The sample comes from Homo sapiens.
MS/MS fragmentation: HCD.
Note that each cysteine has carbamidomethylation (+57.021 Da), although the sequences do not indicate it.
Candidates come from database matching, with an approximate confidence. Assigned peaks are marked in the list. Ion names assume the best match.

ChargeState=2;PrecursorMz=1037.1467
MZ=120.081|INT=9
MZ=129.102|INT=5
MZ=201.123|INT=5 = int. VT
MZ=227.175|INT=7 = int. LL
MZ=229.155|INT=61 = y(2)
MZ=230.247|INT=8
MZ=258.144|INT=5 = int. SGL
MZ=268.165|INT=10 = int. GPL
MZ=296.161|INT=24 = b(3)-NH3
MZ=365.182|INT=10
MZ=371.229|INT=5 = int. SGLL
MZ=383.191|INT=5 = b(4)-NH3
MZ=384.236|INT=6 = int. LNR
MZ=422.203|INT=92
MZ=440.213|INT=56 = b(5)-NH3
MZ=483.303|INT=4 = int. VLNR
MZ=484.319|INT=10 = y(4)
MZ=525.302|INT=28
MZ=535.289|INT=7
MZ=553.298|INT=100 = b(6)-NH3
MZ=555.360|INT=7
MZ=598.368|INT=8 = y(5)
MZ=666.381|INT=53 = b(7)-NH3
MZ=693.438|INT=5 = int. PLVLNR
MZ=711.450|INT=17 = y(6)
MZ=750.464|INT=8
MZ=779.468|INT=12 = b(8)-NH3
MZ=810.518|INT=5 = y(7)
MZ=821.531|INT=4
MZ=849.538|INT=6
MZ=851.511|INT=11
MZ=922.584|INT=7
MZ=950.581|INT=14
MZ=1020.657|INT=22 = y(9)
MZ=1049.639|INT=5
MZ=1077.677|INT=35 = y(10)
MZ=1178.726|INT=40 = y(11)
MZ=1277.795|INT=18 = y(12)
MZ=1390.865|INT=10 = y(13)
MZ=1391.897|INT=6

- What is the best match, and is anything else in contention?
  {"QLASGLLLVTGPLVLNRVPL": 0.99}

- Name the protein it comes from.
  Large ribosomal subunit protein eL6 (RPL6, Q02878), residues 167 to 186.